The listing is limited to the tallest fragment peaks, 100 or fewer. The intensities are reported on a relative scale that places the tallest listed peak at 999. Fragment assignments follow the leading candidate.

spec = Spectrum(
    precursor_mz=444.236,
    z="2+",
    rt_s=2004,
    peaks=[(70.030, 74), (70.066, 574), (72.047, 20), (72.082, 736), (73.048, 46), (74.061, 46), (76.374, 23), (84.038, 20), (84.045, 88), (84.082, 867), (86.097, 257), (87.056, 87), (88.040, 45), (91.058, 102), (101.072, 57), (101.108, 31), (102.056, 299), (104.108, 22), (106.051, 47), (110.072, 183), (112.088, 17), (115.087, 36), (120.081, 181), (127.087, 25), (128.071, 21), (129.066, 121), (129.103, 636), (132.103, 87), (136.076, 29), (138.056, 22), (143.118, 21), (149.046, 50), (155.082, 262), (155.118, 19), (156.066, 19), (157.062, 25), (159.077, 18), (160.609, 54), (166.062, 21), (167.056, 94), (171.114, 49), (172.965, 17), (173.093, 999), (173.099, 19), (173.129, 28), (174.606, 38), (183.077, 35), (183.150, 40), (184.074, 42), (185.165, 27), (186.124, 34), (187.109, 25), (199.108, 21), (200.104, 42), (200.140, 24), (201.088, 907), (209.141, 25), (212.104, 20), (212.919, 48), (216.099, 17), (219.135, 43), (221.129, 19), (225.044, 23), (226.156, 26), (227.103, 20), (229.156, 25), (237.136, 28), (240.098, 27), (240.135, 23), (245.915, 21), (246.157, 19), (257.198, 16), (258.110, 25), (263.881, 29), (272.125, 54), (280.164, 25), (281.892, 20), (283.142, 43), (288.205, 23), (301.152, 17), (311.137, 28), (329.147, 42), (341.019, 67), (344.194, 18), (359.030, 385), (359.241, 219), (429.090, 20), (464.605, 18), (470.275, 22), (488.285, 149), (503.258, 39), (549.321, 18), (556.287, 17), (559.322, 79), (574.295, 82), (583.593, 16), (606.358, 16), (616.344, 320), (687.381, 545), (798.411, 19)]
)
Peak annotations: 173.093 = a2; 201.088 = b2; 687.381 = y7; 616.344 = y6; 102.056 = imm E; 86.097 = imm L/I; 359.241 = y3; 488.285 = y4; 84.045 = imm E-H2O; 132.103 = y1; 559.322 = y5; 272.125 = b3; 329.147 = b4; 200.104 = AGA internal; 183.077 = b2-H2O; 311.137 = b4-H2O; 240.098 = EAG-H2O internal; 258.110 = EAG internal; 280.164 = y5(2+); 288.205 = y2; 470.275 = y4-H2O; 798.411 = y8-H2O; 344.194 = y7(2+); 112.088 = imm R-NH3; 301.152 = a4
Top candidate: AEAGAEARL
Posterior probability: 0.99
PTMs: none
Chemical formula: C36H62N12O14
Cleavages seen: 7 of 8
Protein match: Protein scribble homolog (SCRIB, Q14160)
Location: 1408-1416
Protein's organism: Homo sapiens
Order not shown by the fragments: A1-E2

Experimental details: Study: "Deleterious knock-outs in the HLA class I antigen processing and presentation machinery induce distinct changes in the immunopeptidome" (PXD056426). The sample under study is from Homo sapiens. The sample: strain: HAP1; material: cultured cells; extract: HLA class I immunopeptides (W6/32 immunoprecipitation). Measurement was carried out with no protease digestion. Fragmentation was carried out by HCD, with Q Exactive HF as the instrument.